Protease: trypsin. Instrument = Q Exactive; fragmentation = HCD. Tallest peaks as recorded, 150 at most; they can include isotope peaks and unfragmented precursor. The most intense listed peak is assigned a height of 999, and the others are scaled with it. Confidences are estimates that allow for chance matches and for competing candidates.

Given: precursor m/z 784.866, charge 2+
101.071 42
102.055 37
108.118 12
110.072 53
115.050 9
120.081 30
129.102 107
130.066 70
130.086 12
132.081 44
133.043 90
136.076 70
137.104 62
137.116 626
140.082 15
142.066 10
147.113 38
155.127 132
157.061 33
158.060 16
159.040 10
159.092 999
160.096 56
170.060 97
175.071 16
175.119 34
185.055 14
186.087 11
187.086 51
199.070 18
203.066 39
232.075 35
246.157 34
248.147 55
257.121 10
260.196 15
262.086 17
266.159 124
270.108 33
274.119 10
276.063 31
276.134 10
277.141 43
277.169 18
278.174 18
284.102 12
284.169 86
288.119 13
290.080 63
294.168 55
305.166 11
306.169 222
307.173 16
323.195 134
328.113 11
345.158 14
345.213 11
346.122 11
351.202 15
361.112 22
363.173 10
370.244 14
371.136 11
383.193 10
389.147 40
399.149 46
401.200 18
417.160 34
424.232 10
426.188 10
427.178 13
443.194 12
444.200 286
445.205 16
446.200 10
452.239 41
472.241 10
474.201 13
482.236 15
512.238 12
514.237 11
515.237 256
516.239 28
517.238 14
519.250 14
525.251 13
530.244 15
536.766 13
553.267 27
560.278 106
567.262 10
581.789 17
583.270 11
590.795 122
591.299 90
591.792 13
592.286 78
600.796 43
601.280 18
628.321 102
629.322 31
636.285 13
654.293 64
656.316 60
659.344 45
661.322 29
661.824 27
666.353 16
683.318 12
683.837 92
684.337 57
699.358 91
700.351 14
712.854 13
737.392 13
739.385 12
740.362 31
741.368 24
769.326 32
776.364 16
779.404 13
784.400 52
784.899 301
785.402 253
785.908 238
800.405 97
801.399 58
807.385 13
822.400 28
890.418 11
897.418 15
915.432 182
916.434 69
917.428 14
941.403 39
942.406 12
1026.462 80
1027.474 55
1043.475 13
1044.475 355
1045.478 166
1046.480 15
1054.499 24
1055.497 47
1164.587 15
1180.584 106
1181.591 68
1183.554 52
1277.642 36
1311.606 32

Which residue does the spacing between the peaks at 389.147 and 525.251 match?
The peaks are 136.104 apart, matching lysine (K) with a heavy SILAC label with residue mass 136.109.

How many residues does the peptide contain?
It has 13 residues.

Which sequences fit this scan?
SDWK(+8)EDTALAC(cam)EK(+8) (confident, 99%)

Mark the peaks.
- y1, 155.13
- y2, 284.17
- y3, 444.20
- y4, 515.24
- y5, 628.32
- y6, 699.36
- y7, 800.41
- y8, 915.43
- y9, 1044.48
- y10, 1180.58
- y10^2, 590.80
- y11^2, 683.84
- b2, 203.07
- b3, 389.15
- b4, 525.25
- b5, 654.29
- b6, 769.33
- b8, 941.40
- b9, 1054.50
- y1-18, 137.12
- y2-18, 266.16
- y3-18, 426.19
- y3-17, 427.18
- y8-18, 897.42
- y9-18, 1026.46
- y10-18^2, 581.79
- b2-18, 185.06
- b3-18, 371.14
- b5-18, 636.29
- a2, 175.07
- internal AC(cam), 232.08
- internal C(cam)E-28, 262.09
- internal DTA-18, 270.11
- internal DTA, 288.12
- internal C(cam)E, 290.08
- internal WK(+8), 323.20
- internal EDT-18, 328.11
- internal LAC(cam), 345.16
- internal EDT, 346.12
- internal DTAL, 401.20
- internal EDTA, 417.16
- internal WK(+8)E, 452.24
- internal LAC(cam)E, 474.20
- internal K(+8)EDT, 482.24
- internal DWK(+8)E, 567.26
- E immonium, 102.06
- C(cam) immonium, 133.04
- W immonium, 159.09
- W immonium iso1, 160.10
- y3 iso1, 445.21
- y4 iso1, 516.24
- y4 iso2, 517.24
- y10^2 iso1, 591.30
- y5 iso1, 629.32
- y11^2 iso1, 684.34
- y8 iso1, 916.43
- b8 iso1, 942.41
- y9-18 iso1, 1027.47
- y9 iso1, 1045.48
- y9 iso2, 1046.48
- y10 iso1, 1181.59

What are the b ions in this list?
b2, b3, b4, b5, b6, b8 and b9.